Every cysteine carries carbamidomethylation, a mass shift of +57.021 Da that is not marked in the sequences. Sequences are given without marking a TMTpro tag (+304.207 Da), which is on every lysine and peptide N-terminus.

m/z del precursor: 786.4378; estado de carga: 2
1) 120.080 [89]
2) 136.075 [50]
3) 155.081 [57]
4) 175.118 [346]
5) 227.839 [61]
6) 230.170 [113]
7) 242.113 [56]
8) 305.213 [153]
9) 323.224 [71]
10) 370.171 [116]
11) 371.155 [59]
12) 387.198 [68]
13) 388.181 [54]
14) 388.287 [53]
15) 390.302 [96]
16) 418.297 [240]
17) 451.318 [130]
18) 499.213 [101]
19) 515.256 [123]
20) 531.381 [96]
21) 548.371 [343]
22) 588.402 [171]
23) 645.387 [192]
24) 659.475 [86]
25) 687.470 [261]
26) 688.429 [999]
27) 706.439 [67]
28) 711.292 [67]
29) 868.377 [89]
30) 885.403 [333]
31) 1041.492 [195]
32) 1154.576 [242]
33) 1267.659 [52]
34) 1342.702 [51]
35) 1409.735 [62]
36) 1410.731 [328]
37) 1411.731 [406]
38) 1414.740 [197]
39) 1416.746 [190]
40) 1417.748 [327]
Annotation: 175.118: y1 +R, 387.198: y3 +PD, 515.256: y4 +Q, 885.403: y8, 1041.492: y10 +GV, 1154.576: y11 +L, 418.297: b1 +L, 531.381: b2 +L, 588.402: b3 +G, 687.470: b4 +V, 370.171: y3-NH3, 868.377: y8-NH3, 390.302: a1, 659.475: a4, 242.113: int(PGS), 371.155: int(PGSE), 499.213: int(PGSEQ), 305.213: whole tag
Putative IDs:
- LLGVPGSEQPDR (99%)
PTMs: only the fixed ones
Mass error: -1.9 ppm
Explained intensity: 42%
Taxon: Homo sapiens
Cleavage: one end was not made by the enzyme

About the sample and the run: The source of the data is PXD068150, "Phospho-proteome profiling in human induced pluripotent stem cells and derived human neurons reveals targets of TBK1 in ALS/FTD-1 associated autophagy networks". Source species: Homo sapiens. Conditions of this sample: method: TMTpro 18-plex, Orbitrap HCD MS2. Proteins were cut into peptides with trypsin. Precursor fragmentation: HCD.